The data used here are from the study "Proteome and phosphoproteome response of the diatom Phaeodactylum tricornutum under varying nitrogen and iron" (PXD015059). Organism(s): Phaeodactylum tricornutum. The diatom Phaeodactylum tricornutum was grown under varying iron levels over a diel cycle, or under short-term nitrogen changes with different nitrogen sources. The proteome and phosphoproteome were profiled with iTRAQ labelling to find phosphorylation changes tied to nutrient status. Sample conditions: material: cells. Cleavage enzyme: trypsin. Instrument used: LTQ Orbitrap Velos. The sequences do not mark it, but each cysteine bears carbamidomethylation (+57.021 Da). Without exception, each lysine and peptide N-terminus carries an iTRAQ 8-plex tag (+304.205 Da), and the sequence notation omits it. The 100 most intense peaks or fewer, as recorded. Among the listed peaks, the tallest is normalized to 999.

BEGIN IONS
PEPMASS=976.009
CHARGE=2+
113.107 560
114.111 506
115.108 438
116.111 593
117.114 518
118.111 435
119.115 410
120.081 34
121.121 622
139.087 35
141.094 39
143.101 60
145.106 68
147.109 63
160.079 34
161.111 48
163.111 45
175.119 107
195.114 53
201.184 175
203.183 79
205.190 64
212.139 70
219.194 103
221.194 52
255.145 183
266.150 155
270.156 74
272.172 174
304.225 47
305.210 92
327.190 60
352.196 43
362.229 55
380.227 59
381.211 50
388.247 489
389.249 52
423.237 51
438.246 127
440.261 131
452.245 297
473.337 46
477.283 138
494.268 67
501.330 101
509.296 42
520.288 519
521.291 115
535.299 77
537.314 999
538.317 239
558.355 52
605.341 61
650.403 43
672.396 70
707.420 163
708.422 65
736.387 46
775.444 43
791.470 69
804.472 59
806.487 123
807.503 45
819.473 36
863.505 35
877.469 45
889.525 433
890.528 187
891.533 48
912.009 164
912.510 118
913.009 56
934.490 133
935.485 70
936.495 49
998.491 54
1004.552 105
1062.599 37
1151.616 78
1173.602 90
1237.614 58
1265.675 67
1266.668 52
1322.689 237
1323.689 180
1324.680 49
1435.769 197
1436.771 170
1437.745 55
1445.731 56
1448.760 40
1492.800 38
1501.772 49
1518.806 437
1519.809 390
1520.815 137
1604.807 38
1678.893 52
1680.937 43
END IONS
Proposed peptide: M(+15.99)LGNFDM(+15.99)VGIPPAPR
Confidence: very high
Modifications: oxidation on M1 and oxidation on M7 | Molecular formula: C79[13C]7H139N22[15N]O24S2 | Intensity explained: 67% | Backbone bonds with an ion: 10 of 14 | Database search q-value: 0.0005 | Protein's organism: Phaeodactylum tricornutum | Precursor neutral mass: 1950.003 Da | Residues the ladder does not order: L2-N4, F5-D6, P12-A13
Peaks accounted for:
reporter ion	113.107
reporter ion	114.111
reporter ion	115.108
reporter ion	116.111
reporter ion	117.114
reporter ion	118.111
reporter ion	119.115
reporter ion	121.121
y1	175.119
y2-NH3	255.145
int. PPA	266.150
y2	272.172
whole tag	305.210
y4-NH3	423.237
y4	440.261
b1	452.245
b2-CH4SO	501.330
y5-NH3	520.288
y5-NH3 13C	521.291
y5	537.314
y5 13C	538.317
b3-CH4SO	558.355
y6	650.403
b4-CH4SO	672.396
y7	707.420
y7 13C	708.422
b4	736.387
y8	806.487
y9-CH4SO	889.525
y9-CH4SO 13C	890.528
y9-CH4SO 13C2	891.533
b6-CH4SO	934.490
b6-CH4SO 13C	935.485
b6-CH4SO 13C2	936.495
b6	998.491
y10-CH4SO	1004.552
y11-CH4SO	1151.616
b9-CH4SO	1237.614
y13-CH4SO	1322.689
y13-CH4SO 13C	1323.689
y14-CH4SO	1435.769
y14-CH4SO 13C	1436.771